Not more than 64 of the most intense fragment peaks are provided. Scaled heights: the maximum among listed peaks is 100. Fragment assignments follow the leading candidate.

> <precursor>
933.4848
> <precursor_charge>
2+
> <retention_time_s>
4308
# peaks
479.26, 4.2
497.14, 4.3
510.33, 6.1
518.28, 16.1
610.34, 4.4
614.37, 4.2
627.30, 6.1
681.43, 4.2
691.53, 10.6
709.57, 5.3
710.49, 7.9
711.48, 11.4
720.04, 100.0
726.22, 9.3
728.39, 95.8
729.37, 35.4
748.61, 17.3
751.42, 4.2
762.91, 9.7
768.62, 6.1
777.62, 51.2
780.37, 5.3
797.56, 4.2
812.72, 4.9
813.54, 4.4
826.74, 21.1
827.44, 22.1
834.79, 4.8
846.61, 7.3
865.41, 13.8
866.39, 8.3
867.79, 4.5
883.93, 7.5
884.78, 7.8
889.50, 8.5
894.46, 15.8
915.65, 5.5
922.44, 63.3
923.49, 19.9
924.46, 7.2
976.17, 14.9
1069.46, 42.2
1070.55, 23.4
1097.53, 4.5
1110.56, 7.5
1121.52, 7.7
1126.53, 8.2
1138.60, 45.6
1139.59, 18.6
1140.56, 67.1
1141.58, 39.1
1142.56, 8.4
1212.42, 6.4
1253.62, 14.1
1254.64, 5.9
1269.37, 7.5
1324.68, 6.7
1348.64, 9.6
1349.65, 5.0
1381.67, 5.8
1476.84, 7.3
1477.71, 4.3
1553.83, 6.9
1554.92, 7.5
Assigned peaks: [(518.28, "y6"), (728.39, "y8"), (865.41, "y9"), (922.44, "y10"), (1069.46, "y11"), (1140.56, "y12"), (1253.62, "y13"), (627.30, "y13^2"), (1324.68, "y14"), (1381.67, "y15"), (691.53, "y15^2"), (720.04, "y16^2"), (1553.83, "y17"), (777.62, "y17^2"), (826.74, "y18^2"), (883.93, "y19^2"), (726.22, "b8"), (1138.60, "b12"), (1348.64, "b14"), (1476.84, "b16"), (614.37, "y7-NH3"), (780.37, "b9-NH3"), (1121.52, "b12-NH3"), (1110.56, "a12"), (729.37, "y8 iso1"), (866.39, "y9 iso1"), (923.49, "y10 iso1"), (1070.55, "y11 iso1"), (1139.59, "b12 iso1"), (1141.58, "y12 iso1"), (1254.64, "y13 iso1"), (1349.65, "b14 iso1"), (1477.71, "b16 iso1"), (1554.92, "y17 iso1")]
First choice: VNVN[+0.9840]GGAIAFGHPLGASGAR, probability 95%
PTMs: deamidation on N4 | Theoretical neutral mass: 1864.9544 Da | Precursor mass error: +0.3 ppm | Backbone bonds with an ion: 14 of 19 | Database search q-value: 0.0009 | Protein: acetyl-CoA C-acyltransferase (HNR31_001949, A0A7V9Z701) | Position in protein: 344-363 | Organism: Thermaerobacillus caldiproteolyticus | Neutral mass: 1864.955 Da | Order not shown by the fragments: P13-L14, G15-A16, S17-R20

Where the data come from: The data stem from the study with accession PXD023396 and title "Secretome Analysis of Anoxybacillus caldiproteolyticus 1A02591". Organism of origin: Thermaerobacillus caldiproteolyticus. Recorded for this sample: strain: 1A02591; material: culture supernatant (secretome); medium: casein medium (0.3% casein, 0.2% yeast extract, artificial seawater, pH 7.5); time: 12 h growth at 55°C; extract: TCA/acetone precipitated proteins, trypsin digest; genome: JAEILW000000000. The protease here was trypsin. Recorded with CID fragmentation (instrument: LTQ Orbitrap Elite). Fragment tolerance: 0.5 m/z.